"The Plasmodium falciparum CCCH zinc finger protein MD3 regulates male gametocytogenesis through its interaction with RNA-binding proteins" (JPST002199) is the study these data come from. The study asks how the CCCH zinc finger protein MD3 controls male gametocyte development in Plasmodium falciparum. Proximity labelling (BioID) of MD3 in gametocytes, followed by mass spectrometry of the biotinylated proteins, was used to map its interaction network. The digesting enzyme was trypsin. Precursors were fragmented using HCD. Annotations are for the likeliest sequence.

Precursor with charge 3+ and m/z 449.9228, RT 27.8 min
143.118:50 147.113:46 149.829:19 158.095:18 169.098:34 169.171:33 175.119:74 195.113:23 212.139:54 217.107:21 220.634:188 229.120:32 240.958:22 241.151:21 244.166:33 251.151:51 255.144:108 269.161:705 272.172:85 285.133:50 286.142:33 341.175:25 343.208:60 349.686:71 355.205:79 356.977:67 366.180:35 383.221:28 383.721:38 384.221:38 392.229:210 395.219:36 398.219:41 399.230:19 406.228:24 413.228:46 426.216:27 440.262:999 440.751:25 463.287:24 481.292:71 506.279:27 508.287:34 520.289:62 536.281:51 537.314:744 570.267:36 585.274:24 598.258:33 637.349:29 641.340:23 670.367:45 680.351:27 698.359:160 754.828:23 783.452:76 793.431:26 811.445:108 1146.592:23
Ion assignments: 175.119: y1, 272.172: y2, 343.208: y3, 440.262: y4, 220.634: y4++, 537.314: y5, 269.161: y5++, 413.228: b3, 641.340: b5, 698.359: b6, 349.686: b6++, 811.445: b7, 406.228: b7++, 158.095: y1-NH3, 255.144: y2-NH3, 520.289: y5-NH3, 395.219: b3-H2O, 680.351: b6-H2O, 341.175: b6-NH3++, 793.431: b7-H2O, 670.367: a6, 783.452: a7, 169.098: internal-PA, 195.113: internal-PP, 229.120: internal-LD, 251.151: internal-HL, 285.133: internal-FH, 286.142: internal-LDG, 366.180: internal-HLD, 398.219: internal-FHL
Candidate peptides: {"KFHLDGIPPAPR": "firm, 99%"}
Formula: C63H98N18O15 | Error: +0.5 ppm | Explained intensity: 77% | Bond coverage: 8 of 11 | Neutral mass: 1346.747 Da